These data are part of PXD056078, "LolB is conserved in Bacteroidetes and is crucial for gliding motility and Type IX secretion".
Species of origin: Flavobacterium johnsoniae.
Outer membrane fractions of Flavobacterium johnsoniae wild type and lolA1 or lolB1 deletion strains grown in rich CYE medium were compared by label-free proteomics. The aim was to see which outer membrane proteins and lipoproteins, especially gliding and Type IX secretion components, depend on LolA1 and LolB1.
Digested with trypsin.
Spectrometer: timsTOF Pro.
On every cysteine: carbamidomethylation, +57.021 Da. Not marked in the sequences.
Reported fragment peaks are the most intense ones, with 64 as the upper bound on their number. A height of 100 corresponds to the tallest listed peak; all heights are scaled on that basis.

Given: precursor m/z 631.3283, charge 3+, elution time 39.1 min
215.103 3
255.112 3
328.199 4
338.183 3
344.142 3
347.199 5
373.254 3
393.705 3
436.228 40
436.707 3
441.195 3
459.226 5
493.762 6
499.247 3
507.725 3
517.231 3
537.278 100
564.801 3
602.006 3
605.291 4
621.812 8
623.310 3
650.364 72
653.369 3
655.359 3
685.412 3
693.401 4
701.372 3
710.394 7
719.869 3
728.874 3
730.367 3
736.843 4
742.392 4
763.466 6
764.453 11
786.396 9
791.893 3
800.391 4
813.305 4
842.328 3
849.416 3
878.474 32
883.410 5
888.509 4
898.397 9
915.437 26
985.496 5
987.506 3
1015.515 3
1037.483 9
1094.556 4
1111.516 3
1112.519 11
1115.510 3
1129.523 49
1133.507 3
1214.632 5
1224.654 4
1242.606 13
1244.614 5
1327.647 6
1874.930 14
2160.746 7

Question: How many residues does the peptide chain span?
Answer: 17 residues in total.

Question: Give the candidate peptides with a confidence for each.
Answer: {"LKNQNGMEVDIITFGGR": "high"}

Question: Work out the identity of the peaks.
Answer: 436.228 y4, 537.278 y5, 650.364 y6, 878.474 y8, 655.359 b6, 786.396 b7, 393.705 b7^2+, 915.437 b8, 1129.523 b10, 1242.606 b11, 621.812 b11^2+, 728.874 b13^2+, 898.397 b8-NH3, 499.247 b9-NH3^2+, 1111.516 b10-H2O, 1112.519 b10-NH3, 719.869 b13-H2O^2+, 215.103 int(VD)

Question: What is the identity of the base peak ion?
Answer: m/z 537.278 is assigned as y5, that is, the last 5 residues (TFGGR), charge 1+.

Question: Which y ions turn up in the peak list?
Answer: y4, y5, y6 and y8.

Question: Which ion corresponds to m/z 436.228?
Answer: m/z 436.228 represents y4, namely the last 4 residues (FGGR), charge 1+.